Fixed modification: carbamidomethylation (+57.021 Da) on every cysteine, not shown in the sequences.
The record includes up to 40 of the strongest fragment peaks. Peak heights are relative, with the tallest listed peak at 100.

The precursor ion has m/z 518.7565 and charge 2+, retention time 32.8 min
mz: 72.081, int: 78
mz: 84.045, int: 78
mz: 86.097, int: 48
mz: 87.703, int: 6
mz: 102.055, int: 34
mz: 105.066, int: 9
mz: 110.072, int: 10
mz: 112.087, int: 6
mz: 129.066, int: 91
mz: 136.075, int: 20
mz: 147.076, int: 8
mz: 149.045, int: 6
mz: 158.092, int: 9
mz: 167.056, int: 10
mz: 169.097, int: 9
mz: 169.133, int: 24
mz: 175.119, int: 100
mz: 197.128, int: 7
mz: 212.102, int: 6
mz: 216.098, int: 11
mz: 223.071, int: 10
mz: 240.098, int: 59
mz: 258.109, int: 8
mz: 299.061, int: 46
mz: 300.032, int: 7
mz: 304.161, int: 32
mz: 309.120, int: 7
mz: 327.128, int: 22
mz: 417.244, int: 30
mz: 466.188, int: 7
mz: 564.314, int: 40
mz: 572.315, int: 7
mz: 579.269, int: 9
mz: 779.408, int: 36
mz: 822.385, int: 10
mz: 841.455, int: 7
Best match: EQSQFLER
ID confidence: 0.99
Alternative assignments: nothing close
Mods: none; Theoretical neutral mass: 1035.4985 Da; Precursor error: -0.1 ppm; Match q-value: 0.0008; Neutral mass: 1035.498 Da; Residues whose order the peaks leave open: E1-Q2, S3-Q4
Assigned peaks:
mz: 72.081, int: 78 ?
mz: 84.045, int: 78 immonium E-H2O
mz: 86.097, int: 48 immonium L/I
mz: 87.703, int: 6 ?
mz: 102.055, int: 34 a1
mz: 105.066, int: 9 ?
mz: 110.072, int: 10 ?
mz: 112.087, int: 6 immonium R-NH3
mz: 129.066, int: 91 ?
mz: 136.075, int: 20 ?
mz: 147.076, int: 8 ?
mz: 149.045, int: 6 ?
mz: 158.092, int: 9 y1-NH3
mz: 167.056, int: 10 ?
mz: 169.097, int: 9 ?
mz: 169.133, int: 24 ?
mz: 175.119, int: 100 y1
mz: 197.128, int: 7 ?
mz: 212.102, int: 6 ?
mz: 216.098, int: 11 internal-QS
mz: 223.071, int: 10 ?
mz: 240.098, int: 59 b2-H2O
mz: 258.109, int: 8 b2
mz: 299.061, int: 46 ?
mz: 300.032, int: 7 ?
mz: 304.161, int: 32 y2
mz: 309.120, int: 7 ?
mz: 327.128, int: 22 b3-H2O
mz: 417.244, int: 30 y3
mz: 466.188, int: 7 ?
mz: 564.314, int: 40 y4
mz: 572.315, int: 7 ?
mz: 579.269, int: 9 ?
mz: 779.408, int: 36 y6
mz: 822.385, int: 10 ?
mz: 841.455, int: 7 ?

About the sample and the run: Source species: Microbacterium sp. LEw-1055. Enzyme used for proteolysis: trypsin. The experiment used Q Exactive HF as its mass spectrometer.